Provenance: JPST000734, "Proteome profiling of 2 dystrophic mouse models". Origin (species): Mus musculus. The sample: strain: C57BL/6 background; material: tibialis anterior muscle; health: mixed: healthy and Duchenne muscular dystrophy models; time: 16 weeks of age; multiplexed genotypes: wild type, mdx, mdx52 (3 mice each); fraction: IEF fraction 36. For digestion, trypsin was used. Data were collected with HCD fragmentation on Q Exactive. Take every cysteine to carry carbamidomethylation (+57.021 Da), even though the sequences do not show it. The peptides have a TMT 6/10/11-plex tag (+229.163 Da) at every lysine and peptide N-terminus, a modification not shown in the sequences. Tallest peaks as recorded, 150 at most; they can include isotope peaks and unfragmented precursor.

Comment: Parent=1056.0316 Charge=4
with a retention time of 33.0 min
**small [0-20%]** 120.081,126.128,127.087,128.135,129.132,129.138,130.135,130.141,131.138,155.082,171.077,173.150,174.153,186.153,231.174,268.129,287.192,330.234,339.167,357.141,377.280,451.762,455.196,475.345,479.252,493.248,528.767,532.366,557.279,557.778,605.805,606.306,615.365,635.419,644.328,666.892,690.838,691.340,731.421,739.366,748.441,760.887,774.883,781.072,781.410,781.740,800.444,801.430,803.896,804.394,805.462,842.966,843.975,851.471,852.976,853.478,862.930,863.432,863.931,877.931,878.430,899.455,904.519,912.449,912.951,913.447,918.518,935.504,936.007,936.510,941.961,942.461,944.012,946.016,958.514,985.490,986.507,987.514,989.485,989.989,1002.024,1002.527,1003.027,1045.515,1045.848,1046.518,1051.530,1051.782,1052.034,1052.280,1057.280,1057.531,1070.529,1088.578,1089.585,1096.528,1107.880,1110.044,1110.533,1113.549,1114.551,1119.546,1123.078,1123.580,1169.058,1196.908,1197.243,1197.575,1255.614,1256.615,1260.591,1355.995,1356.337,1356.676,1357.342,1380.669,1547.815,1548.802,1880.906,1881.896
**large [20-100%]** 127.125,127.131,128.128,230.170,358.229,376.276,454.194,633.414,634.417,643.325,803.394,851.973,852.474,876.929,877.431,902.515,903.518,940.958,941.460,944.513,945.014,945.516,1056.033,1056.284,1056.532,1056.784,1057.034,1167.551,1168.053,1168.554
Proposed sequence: no confident match
Precursor neutral mass: 4220.097 Da